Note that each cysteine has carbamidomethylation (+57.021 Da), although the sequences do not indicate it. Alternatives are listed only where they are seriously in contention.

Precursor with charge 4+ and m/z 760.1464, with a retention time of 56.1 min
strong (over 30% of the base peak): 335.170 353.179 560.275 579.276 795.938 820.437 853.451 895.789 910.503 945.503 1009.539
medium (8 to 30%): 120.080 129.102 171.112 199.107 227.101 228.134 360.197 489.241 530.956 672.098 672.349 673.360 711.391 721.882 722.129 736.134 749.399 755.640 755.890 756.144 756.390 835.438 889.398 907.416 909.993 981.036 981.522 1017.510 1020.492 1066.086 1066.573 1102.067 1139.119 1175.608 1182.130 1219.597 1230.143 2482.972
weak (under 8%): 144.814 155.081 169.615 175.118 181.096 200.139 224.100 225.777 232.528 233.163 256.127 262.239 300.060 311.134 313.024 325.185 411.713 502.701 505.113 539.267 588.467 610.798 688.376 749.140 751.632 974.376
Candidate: PGPTPEPSGSLGAALDSSLRAAVAFKAEGQR - 99%
Mods: none; Theoretical neutral mass: 3036.5629 Da; Precursor error: -2.1 ppm; Taxon: Homo sapiens; Precursor neutral mass: 3036.556 Da
Peak identities: 175.12 (y1 +R), 360.20 (y3 +GQ), 489.24 (y4 +E), 560.28 (y5 +A), 688.38 (y6 +K), 835.44 (y7 +F), 795.94 (y15^2), 530.96 (y15^3), 853.45 (y16^2 +D), 909.99 (y17^2 +L), 945.50 (y18^2 +A), 981.04 (y19^2 +A), 1009.54 (y20^2 +G), 673.36 (y20^3), 1066.09 (y21^2 +L), 1230.14 (y25^2), 820.44 (y25^3), 895.79 (y27^3 +PE), 155.08 (b2 +PG), 353.18 (b4 +PT), 579.28 (b6 +PE), 907.42 (b10), 1020.49 (b11 +L), 1219.60 (b14 +GAA), 1102.07 (b24^2), 1175.61 (b25^2 +F), 335.17 (b4-18), 889.40 (b10-18), 325.19 (a4), 755.64 (prec-18^4), 755.89 (prec-17^4), 171.11 (internal LG), 181.10 (internal PT-18), 199.11 (internal PT), 200.14 (internal KA), 227.10 (internal PE), 256.13 (internal GPT), 120.08 (imm(F)), 756.14 (prec-17^4+i), 756.39 (prec-17^4+2i), 910.50 (y17^2+i)

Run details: The sample was prepared from Homo sapiens. Digest: trypsin. Fragmentation = HCD.